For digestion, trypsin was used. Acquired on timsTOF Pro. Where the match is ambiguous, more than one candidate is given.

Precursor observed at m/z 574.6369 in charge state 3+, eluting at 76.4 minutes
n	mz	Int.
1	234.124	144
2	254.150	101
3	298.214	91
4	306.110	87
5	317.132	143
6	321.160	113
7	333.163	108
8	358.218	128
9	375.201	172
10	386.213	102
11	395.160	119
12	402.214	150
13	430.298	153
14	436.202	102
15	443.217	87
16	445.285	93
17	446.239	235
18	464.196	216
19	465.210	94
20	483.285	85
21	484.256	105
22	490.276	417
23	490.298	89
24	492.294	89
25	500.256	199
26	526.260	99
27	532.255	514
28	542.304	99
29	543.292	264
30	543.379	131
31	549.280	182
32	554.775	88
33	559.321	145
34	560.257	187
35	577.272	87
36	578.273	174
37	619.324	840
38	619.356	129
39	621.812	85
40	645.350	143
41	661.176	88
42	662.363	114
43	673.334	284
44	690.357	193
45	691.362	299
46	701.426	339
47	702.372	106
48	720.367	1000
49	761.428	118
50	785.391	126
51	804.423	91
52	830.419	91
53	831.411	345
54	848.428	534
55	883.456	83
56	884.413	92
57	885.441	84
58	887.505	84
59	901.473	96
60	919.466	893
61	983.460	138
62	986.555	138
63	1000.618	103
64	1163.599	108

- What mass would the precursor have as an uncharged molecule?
  Applying (m/z − 1.00728) × 3 yields 1720.889 Da.

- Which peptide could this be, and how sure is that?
  ILMANFLAQTEALMR (99%)

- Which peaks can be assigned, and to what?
  m/z 720.367: y6
m/z 919.466: y8
m/z 619.324: y5
m/z 848.428: y7
m/z 490.276: y4
m/z 831.411: y7-NH3
m/z 673.334: b6-NH3
m/z 543.292: b5
m/z 446.239: int. ANFL
m/z 464.196: int. MANF
m/z 690.357: b6
m/z 375.201: int. NFL
m/z 402.214: y3-NH3
m/z 358.218: b3
m/z 662.363: a6
m/z 702.372: y6-H2O
m/z 526.260: b5-NH3
m/z 901.473: y8-H2O
m/z 830.419: y7-H2O

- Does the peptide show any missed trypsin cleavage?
  No, none.

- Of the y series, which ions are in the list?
  y4, y5, y6, y7 and y8.

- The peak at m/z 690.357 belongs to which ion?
  The signal at m/z 690.357 corresponds to b6, namely the first 6 residues (ILMANF), charge 1+.